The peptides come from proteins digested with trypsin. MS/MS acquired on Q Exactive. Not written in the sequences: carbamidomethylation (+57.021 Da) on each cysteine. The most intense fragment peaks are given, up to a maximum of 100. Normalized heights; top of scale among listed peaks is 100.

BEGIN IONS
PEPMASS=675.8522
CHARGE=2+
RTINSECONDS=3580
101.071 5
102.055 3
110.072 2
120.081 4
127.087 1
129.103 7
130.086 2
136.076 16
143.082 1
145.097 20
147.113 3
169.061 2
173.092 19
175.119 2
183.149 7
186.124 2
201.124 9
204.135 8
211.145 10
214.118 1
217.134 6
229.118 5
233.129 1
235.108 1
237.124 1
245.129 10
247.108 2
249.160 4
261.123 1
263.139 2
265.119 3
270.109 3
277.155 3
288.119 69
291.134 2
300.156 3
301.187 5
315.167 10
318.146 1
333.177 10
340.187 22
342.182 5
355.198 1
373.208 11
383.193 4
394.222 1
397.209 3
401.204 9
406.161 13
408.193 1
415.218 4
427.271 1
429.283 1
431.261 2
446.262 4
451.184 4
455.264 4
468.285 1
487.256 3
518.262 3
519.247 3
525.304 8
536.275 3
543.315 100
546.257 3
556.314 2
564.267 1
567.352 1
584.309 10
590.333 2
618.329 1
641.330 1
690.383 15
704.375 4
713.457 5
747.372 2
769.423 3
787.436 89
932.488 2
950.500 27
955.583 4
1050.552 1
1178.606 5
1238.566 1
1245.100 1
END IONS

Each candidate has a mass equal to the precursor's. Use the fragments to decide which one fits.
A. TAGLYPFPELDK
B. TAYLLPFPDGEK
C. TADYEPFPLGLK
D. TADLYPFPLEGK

Best fit: D
Count of matched b and y ions: 3 for A, 4 for B, 5 for C and 14 for D.

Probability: 99%
Peak identities: 102.055 (Imm-E), 120.081 (Imm-F), 129.103 (y_1-H2O), 130.086 (y_1-NH3), 136.076 (Imm-Y), 145.097 (a_2), 147.113 (y_1), 173.092 (b_2), 183.149 (internal-PL-CO), 186.124 (y_2-H2O), 201.124 (internal-DL-CO), 204.135 (y_2), 211.145 (internal-PL), 217.134 (internal-PF-CO), 229.118 (internal-DL), 233.129 (internal-YP-CO), 245.129 (internal-PF), 249.160 (internal-LY-CO), 261.123 (internal-YP), 270.109 (b_3-H2O), 277.155 (internal-LY), 288.119 (b_3), 300.156 (internal-ADL), 315.167 (y_3-H2O), 333.177 (y_3), 340.187 (internal-PLE), 342.182 (internal-PFP), 373.208 (a_4), 383.193 (b_4-H2O), 394.222 (y_7^2+), 397.209 (internal-PLEG), 401.204 (b_4), 408.193 (internal-YPF), 446.262 (y_4), 455.264 (internal-PFPL), 487.256 (internal-FPLE), 525.304 (y_5-H2O), 536.275 (a_5), 543.315 (y_5), 546.257 (b_5-H2O), 564.267 (b_5), 584.309 (internal-PFPLE), 641.330 (internal-PFPLEG), 690.383 (y_6), 769.423 (y_7-H2O), 787.436 (y_7), 932.488 (y_8-H2O), 950.500 (y_8), 1178.606 (y_10)